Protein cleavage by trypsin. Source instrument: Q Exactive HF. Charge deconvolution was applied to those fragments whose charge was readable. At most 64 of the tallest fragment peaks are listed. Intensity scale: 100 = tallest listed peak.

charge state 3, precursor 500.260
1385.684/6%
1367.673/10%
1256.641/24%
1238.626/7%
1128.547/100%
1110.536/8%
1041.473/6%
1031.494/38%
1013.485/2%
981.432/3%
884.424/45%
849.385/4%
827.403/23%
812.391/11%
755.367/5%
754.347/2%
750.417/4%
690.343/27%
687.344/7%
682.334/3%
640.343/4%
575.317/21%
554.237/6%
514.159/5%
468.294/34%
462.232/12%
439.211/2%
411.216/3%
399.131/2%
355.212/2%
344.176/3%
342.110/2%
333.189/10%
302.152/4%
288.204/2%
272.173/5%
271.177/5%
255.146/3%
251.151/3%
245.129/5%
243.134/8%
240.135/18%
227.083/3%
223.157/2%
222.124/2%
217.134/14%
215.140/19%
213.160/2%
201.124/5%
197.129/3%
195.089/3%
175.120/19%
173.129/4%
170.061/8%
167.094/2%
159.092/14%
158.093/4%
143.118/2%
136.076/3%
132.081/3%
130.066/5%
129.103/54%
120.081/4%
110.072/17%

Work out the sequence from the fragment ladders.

In neutral form, the 3+ precursor at m/z 500.260 has a mass of 1497.758 Da.

y series, C-terminal end first, starting from the mass of water plus a proton (19.018):
y1 175.120: +156.102 = R
y3 333.189: +158.069 = perhaps A + S, or G + T (order unknown)
y4 462.232: +129.043 = E
y5 575.317: +113.085 = L/I
y6 690.343: +115.026 = D
y7 827.403: +137.060 = H
y8 884.424: +57.021 = G
y9 1031.494: +147.070 = F
y10 1128.547: +97.053 = P
y11 1256.641: +128.094 = K
y12 1385.684: +129.043 = E
From the end of the y ladder to the whole peptide (MH+): 113.08 = L/I

These singly charged ions give only part of the sequence: LEKPFGHDLE<gap 158.069>R. Mass does not tell L from I, so L stands for either.

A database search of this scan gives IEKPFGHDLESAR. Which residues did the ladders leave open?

158.069 = SA (calculated 158.069)
Peptide mass: 1497.758 Da (calculated).

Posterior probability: 99%
Identified fragments: 175.12 y1, 333.19 y3, 462.23 y4, 575.32 y5, 690.34 y6, 827.40 y7, 884.42 y8, 1031.49 y9, 1128.55 y10, 1256.64 y11, 1385.68 y12, 243.13 b2, 158.09 y1-NH3, 1013.49 y9-H2O, 1110.54 y10-H2O, 1238.63 y11-H2O, 1367.67 y12-H2O, 215.14 a2, 167.09 internal-GH-CO, 195.09 internal-GH, 217.13 internal-PF-CO, 245.13 internal-PF, 302.15 internal-PFG, 439.21 internal-PFGH, 554.24 internal-PFGHD, 110.07 immonium H, 120.08 immonium F